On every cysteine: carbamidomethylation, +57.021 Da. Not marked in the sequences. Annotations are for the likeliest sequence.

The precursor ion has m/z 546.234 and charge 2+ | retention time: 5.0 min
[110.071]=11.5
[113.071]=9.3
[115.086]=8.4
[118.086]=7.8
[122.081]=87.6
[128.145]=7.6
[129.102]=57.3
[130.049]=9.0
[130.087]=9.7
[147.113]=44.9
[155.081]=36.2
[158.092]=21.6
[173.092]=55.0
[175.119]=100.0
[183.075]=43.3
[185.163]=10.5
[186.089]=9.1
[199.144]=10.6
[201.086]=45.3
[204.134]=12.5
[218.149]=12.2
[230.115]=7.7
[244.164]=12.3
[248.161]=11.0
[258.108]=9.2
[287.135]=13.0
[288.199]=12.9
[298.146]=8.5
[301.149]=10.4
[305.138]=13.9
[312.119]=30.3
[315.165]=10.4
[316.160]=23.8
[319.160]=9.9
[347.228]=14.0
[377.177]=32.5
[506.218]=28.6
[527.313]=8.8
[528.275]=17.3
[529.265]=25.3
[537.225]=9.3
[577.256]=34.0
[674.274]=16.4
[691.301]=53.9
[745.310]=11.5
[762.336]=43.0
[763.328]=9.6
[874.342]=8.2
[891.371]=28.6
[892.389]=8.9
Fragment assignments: 175.12 (y(1)), 377.18 (y(3)), 506.22 (y(4)), 577.26 (y(5)), 691.30 (y(6)), 762.34 (y(7)), 891.37 (y(8)), 201.09 (b(2)), 158.09 (y(1)-NH3), 674.27 (y(6)-NH3), 745.31 (y(7)-NH3), 874.34 (y(8)-NH3), 183.08 (b(2)-H2O), 312.12 (b(3)-H2O), 173.09 (a(2)), 537.23 (precursor-H2O(2+)), 186.09 (int(AN))
ID: EAEANAESDR [99%]
Modifications: none
Intensity explained: 50%
Cleavages seen: 7 of 9
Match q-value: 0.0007
Measured neutral mass: 1090.453 Da
Stretches of unproven order: E1-A2, S8-D9

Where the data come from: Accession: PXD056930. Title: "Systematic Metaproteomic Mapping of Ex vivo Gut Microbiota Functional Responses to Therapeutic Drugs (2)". Experimental condition: organism: human gut metagenome; material: feces (ex vivo cultured gut microbiota). The digesting enzyme was trypsin. Acquisition details: instrument Orbitrap Exploris 480, fragmentation HCD.